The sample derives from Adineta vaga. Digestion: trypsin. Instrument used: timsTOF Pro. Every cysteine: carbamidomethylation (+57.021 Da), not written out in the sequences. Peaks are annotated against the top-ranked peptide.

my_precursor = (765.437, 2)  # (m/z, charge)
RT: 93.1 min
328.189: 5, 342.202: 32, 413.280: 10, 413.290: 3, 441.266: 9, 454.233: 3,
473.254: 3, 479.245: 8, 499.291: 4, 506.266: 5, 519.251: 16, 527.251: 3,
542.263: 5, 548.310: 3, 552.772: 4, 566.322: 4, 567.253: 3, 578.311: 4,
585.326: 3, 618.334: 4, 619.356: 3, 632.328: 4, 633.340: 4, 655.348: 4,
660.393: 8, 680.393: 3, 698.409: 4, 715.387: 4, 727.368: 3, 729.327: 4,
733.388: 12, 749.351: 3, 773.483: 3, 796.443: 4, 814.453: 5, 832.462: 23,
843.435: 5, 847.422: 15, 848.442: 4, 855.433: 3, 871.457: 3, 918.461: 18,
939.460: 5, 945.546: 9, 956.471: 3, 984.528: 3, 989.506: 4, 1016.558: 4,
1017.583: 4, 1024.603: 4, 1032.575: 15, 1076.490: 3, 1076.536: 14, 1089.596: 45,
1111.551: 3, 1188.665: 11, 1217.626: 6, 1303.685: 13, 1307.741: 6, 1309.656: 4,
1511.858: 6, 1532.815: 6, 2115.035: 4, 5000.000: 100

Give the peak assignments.
y10 (1089.596), b3 (342.202), y7 (832.462), y9 (1032.575), y12 (1303.685), y6 (733.388), y11 (1188.665), y8 (945.546), b4 (441.266), y4 (506.266), int LDV (328.189), y7-H2O (814.453), y6-H2O (715.387), b7 (698.409), b10 (1024.603), b6 (585.326), b7-H2O (680.393), y5 (619.356)

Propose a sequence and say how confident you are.
ILDVGSIVNLMVEK
Confidence in the match: very high, 99%
Further peaks fit a co-eluting peptide: QVLEDAAQTFLSAANTITNER, charge 3, m/z 764.72; its peaks: y4 (519.251), y7 (847.422), y8 (918.461), b9 (956.471), y9 (989.506), y10 (1076.536)